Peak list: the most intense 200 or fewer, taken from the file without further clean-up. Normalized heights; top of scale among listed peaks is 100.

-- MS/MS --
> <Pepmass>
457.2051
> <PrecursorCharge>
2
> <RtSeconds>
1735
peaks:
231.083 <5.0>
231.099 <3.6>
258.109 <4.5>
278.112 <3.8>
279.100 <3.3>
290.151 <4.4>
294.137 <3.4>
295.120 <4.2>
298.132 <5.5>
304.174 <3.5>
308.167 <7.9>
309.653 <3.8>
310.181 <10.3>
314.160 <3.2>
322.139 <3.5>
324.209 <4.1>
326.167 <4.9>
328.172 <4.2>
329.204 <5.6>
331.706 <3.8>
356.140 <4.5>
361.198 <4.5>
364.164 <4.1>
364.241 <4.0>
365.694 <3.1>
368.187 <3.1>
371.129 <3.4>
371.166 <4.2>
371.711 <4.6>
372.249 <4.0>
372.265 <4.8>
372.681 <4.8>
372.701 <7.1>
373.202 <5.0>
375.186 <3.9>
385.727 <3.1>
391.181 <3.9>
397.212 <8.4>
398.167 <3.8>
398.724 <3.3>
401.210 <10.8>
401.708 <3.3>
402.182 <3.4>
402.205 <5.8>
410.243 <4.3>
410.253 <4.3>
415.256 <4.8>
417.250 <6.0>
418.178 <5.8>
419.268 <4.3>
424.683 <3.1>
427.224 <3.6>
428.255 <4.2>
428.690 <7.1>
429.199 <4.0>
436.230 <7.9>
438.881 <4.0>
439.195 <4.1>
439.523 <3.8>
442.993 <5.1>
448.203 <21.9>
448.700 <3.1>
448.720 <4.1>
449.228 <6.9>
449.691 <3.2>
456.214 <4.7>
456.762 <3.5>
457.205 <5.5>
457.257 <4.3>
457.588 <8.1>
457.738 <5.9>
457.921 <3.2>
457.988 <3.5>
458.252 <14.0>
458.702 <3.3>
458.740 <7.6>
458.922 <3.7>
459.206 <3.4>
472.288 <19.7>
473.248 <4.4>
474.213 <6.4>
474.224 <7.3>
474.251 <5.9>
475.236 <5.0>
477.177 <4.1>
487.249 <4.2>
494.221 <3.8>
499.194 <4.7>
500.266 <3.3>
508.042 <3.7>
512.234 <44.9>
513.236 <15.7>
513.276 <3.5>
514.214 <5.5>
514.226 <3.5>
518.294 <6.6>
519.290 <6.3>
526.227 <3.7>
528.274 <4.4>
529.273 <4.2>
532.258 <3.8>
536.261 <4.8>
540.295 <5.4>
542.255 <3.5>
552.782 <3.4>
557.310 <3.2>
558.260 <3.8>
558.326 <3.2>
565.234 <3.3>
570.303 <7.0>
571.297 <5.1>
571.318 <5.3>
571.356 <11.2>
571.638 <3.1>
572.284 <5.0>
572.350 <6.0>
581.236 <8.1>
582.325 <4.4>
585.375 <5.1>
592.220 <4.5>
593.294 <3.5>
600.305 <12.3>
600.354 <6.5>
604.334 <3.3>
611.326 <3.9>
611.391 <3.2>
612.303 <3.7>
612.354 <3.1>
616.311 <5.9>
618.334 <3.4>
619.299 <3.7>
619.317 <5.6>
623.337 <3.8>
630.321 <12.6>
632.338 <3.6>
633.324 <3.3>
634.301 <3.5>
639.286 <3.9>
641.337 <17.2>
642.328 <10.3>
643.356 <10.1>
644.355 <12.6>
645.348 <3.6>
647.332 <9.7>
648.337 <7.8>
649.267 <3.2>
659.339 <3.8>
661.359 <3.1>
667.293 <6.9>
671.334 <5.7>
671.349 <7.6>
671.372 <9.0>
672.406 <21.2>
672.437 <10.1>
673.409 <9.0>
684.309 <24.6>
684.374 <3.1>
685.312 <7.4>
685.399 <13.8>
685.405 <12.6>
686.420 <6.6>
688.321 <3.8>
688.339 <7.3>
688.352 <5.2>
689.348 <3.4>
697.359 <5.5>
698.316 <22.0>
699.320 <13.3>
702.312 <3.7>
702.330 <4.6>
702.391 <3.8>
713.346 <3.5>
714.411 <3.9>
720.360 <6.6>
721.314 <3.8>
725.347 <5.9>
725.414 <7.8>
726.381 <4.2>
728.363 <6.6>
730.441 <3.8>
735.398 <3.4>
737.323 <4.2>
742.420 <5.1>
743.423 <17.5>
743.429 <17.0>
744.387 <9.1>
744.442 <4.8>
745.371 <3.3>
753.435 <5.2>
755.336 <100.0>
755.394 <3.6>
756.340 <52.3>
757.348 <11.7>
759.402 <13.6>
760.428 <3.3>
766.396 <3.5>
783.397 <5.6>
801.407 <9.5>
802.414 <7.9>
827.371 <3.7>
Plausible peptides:
- GTGWDSYK	0.99
Mods: none
Calculated monoisotopic mass: 912.3977 Da
Bonds covered: 6 of 7
Residues the ladder does not order: Y7-K8
Peak annotations: 310.181 y2, 397.212 y3, 512.234 y4, 698.316 y5, 755.336 y6, 428.690 y7^2, 402.182 b4, 494.221 y4-H2O, 737.323 y6-H2O, 499.194 b5-H2O, 448.203 precursor-H2O^2, 457.205 precursor^2, 513.236 y4+i, 699.320 y5+i, 756.340 y6+i, 757.348 y6+2i

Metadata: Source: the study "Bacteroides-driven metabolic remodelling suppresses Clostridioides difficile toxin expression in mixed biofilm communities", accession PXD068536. The sample derives from Phocaeicola dorei CL02T00C15. Peptides were generated by digestion with trypsin. For these measurements the instrument was timsTOF Pro.